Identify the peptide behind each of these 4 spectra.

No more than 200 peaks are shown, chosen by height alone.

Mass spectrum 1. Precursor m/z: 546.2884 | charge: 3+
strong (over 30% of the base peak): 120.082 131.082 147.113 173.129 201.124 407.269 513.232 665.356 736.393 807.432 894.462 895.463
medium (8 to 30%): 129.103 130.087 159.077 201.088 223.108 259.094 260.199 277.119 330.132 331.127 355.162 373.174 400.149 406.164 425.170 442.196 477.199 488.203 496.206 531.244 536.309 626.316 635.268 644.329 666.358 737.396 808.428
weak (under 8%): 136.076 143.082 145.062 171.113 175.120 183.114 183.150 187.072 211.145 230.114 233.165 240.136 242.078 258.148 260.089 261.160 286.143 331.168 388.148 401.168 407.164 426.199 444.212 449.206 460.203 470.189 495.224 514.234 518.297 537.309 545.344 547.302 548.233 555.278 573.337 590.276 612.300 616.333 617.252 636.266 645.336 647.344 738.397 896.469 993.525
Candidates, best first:
1. ISIGSDAVSAAEEFIK: 0.98
Mass error: +4.8 ppm
Residues whose order the peaks leave open: I1-S2, I3-A7
Marked peaks: 120.082 immonium F, 129.103 y1-H2O, 130.087 y1-NH3, 131.082 int. SA-CO, 143.082 int. AA, 145.062 int. GS, 147.113 y1, 159.077 int. SA, 171.113 int. IG, 173.129 a2, 183.114 b2-H2O, 187.072 int. DA, 201.088 int. AE, 201.124 b2, 230.114 int. SAA, 233.165 int. FI-CO, 240.136 int. SIG-H2O, 242.078 int. GSD-H2O, 258.148 int. SIG, 259.094 int. EE, 260.089 int. GSD, 260.199 y2, 261.160 int. FI, 277.119 int. EF, 286.143 int. DAV, 330.132 int. AEE, 331.127 int. GSDA, 373.174 int. IGSD, 401.168 int. AAEE, 406.164 int. EEF, 407.164 int. EEF isotope, 407.269 y3, 477.199 int. AEEF, 518.297 y4-H2O, 536.309 y4, 537.309 y4 isotope, 555.278 b6-H2O, 616.333 a7, 626.316 b7-H2O, 644.329 b7, 645.336 b7 isotope, 647.344 y5-H2O, 665.356 y5, 666.358 y5 isotope, 736.393 y6, 737.396 y6 isotope, 738.397 y6 2nd isotope, 807.432 y7, 808.428 y7 isotope, 894.462 y8, 895.463 y8 isotope, 896.469 y8 2nd isotope, 993.525 y9

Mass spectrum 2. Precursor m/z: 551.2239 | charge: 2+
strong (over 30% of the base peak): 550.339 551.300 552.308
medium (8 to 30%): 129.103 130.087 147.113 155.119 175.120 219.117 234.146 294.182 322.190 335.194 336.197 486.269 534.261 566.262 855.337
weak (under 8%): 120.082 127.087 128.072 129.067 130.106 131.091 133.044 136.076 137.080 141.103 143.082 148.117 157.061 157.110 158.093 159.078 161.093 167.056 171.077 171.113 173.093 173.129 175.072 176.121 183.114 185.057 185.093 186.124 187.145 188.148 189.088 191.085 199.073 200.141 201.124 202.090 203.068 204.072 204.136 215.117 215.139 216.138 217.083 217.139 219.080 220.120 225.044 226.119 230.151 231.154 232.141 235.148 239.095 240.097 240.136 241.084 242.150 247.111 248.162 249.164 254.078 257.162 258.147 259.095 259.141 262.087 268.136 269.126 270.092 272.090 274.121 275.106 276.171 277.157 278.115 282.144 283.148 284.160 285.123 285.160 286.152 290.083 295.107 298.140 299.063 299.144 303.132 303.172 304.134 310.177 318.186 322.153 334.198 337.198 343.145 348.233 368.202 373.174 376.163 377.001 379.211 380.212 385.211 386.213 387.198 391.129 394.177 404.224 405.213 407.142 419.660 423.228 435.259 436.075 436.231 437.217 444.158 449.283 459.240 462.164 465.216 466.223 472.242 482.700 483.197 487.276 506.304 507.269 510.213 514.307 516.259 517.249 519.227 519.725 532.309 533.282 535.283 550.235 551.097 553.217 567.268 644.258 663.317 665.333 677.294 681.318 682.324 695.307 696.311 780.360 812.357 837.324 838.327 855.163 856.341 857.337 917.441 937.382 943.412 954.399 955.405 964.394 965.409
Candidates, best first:
1. M[+15.9949]VC[+57.0215]ETAC[+57.0215]SK: 0.99
Mass error: +2.9 ppm
Residues whose order the peaks leave open: none
Marked peaks: 129.103 y1-H2O, 130.087 y1-NH3, 130.106 y1-H2O isotope, 131.091 y1-NH3 isotope, 133.044 immonium C(cam), 147.113 y1, 148.117 y1 isotope, 183.114 b2-CH4SO, 216.138 y2-H2O, 217.139 y2-H2O isotope, 219.117 a2, 220.120 a2 isotope, 234.146 y2, 247.111 b2, 343.145 b3-CH4SO, 376.163 y3-H2O, 391.129 int. C[+57.0215]ET, 394.177 y3, 407.142 b3, 419.660 y7-NH3++, 462.164 int. C[+57.0215]ETA, 465.216 y4, 466.223 y4 isotope, 519.227 prec-CH4SO++, 519.725 prec-CH4SO++ isotope, 566.262 y5, 567.268 y5 isotope, 677.294 y6-H2O, 695.307 y6, 696.311 y6 isotope, 837.324 y7-H2O, 855.337 y7, 856.341 y7 isotope, 857.337 y7 2nd isotope, 937.382 y8-NH3, 954.399 y8, 955.405 y8 isotope

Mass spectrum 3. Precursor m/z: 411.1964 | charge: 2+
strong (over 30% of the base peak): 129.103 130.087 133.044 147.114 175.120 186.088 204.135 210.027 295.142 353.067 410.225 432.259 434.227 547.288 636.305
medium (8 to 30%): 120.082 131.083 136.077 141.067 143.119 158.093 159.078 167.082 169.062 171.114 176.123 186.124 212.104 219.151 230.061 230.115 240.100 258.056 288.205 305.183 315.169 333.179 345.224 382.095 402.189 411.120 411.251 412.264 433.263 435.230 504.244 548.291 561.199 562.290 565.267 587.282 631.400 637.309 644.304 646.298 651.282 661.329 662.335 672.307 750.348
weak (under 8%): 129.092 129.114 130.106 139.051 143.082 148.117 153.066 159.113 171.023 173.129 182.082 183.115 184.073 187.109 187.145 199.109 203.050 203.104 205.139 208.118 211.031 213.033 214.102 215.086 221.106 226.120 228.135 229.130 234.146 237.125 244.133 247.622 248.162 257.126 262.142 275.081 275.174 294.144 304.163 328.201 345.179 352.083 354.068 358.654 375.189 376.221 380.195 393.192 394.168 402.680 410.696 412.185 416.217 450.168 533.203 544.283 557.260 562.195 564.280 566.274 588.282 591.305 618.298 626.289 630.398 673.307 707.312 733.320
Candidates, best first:
1. ANAMTEGK: 0.99
Mass error: +4.1 ppm
Residues whose order the peaks leave open: none
Marked peaks: 129.103 y1-H2O, 130.087 y1-NH3, 130.106 y1-H2O isotope, 147.114 y1, 148.117 y1 isotope, 158.093 a2, 169.062 b2-NH3, 186.088 b2, 186.124 y2-H2O, 187.109 y2-NH3, 204.135 y2, 205.139 y2 isotope, 229.130 a3, 240.100 b3-NH3, 257.126 b3, 315.169 y3-H2O, 333.179 y3, 402.189 prec-H2O++, 402.680 prec-NH3++, 416.217 y4-H2O, 434.227 y4, 435.230 y4 isotope, 565.267 y5, 566.274 y5 isotope, 618.298 y6-H2O, 636.305 y6, 637.309 y6 isotope, 733.320 y7-NH3, 750.348 y7

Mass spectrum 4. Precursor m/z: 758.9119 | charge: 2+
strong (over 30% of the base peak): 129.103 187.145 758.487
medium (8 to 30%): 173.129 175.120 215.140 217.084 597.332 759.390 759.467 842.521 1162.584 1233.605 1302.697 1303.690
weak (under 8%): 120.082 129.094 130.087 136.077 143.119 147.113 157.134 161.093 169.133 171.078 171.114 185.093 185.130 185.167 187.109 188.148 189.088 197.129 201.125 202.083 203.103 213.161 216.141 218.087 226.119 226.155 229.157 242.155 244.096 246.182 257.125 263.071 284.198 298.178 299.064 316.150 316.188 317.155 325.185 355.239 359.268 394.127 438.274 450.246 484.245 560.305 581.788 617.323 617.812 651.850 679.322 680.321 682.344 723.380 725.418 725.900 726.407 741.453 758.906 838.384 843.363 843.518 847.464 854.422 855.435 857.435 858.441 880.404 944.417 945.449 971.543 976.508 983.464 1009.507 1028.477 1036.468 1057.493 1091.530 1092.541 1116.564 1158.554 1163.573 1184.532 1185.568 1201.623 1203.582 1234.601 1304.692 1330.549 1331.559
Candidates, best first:
1. TITTEEPKEEIKV: 0.90
Mass error: +4.0 ppm
Residues whose order the peaks leave open: T1-I2, T4-E5, E6-E10, K12-V13
Marked peaks: 187.145 a2, 188.148 a2 isotope, 197.129 b2-H2O, 215.140 b2, 216.141 b2 isotope, 229.157 y2-NH3, 246.182 y2, 298.178 b3-H2O, 316.188 b3, 359.268 y3, 484.245 int. EEPK, 651.850 y11++, 725.418 int. PKEEIK, 971.543 y8, 1158.554 b10, 1201.623 y10, 1302.697 y11, 1303.690 y11 isotope, 1304.692 y11 2nd isotope

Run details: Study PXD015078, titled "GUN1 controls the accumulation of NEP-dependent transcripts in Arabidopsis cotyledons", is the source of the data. Sample from Arabidopsis thaliana. enzyme=trypsin. The experiment used Q Exactive as its mass spectrometer.